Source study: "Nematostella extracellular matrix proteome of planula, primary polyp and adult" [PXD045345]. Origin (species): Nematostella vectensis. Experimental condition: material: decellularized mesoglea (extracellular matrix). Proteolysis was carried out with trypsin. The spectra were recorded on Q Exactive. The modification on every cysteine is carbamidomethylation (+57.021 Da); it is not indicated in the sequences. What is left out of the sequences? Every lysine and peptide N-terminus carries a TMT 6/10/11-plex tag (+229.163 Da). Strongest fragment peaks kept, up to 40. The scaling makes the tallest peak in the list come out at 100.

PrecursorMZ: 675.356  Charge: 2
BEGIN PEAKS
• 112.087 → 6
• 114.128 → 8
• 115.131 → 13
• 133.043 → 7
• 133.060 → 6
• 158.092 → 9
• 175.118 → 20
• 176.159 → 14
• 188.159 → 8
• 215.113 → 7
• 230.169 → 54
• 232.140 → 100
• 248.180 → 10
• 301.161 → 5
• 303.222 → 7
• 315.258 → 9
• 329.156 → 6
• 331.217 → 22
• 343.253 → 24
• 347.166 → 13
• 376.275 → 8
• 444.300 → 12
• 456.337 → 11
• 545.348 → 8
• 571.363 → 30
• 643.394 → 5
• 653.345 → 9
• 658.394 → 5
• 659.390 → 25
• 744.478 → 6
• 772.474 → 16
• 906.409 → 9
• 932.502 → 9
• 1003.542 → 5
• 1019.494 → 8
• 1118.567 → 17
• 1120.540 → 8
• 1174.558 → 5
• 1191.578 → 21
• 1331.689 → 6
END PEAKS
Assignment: TITNICAN(+0.98)GR (confidence 99%)
Modified residues: deamidation on N8; Matched intensity: 64%; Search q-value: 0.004; Protein: Uncharacterized protein (NEMVEDRAFT_v1g11770, A7SBY8); Taxon: Nematostella vectensis; Measured neutral mass: 1348.697 Da
Peak annotations: 112.087 immonium R-NH3, 133.043 immonium C(cam), 158.092 y1-NH3, 175.118 y1, 215.113 y2-NH3, 230.169 whole tag, 232.140 y2, 303.222 a1, 329.156 y3-H2O, 331.217 b1, 347.166 y3, 444.300 b2, 545.348 b3, 659.390 b4, 744.478 a5, 772.474 b5, 906.409 y8, 932.502 b6, 1003.542 b7, 1019.494 y9, 1118.567 b8